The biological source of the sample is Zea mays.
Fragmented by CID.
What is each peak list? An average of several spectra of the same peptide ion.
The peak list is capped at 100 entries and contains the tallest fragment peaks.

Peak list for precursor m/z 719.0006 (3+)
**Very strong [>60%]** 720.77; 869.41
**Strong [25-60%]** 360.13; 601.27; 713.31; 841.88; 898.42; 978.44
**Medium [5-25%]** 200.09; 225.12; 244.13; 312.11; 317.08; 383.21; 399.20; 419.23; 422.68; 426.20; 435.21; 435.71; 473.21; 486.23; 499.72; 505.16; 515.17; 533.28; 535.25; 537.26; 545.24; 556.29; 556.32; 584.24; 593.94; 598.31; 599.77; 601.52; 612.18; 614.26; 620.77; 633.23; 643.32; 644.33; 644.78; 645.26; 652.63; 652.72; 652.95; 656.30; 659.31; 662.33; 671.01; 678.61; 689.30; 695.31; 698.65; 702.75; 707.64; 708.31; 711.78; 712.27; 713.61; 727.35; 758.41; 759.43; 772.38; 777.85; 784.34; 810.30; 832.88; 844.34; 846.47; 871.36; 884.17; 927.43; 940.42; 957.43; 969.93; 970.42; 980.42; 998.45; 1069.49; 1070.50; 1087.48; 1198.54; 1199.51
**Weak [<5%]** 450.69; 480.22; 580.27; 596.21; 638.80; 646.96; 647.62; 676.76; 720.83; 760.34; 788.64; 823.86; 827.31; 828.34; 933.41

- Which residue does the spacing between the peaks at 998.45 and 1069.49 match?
  The spacing of 71.04 matches alanine (A), whose residue mass is 71.04.

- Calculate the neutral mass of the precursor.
  It is 2153.980 Da, since (m/z − 1.00728) × 3 gives that value.

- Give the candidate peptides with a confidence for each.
  AQC(cam)IQNEIEAEPESHPFR 0.99

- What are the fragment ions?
  b3	360.13
y3	419.23
y7-18^2+	426.20
y7^2+	435.21
b4	473.21
y8^2+	499.72
y9^2+	535.25
y4	556.29
b5-17	584.24
y10^2+	599.77
b5	601.27
y5	643.32
y16^3+	652.63
y11^2+	656.30
y17^3+	695.31
prec-17^3+	713.31
y12^2+	720.83
y13^2+	777.85
b7-17	827.31
y14-18^2+	832.88
y14^2+	841.88
b7	844.34
y7	869.41
y15^2+	898.42
b8-17	940.42
b8	957.43
y16-17^2+	969.93
y16-17^2+ 13C	970.42
y16^2+	978.44
y8	998.45
y9	1069.49
y9 13C	1070.50
y10	1198.54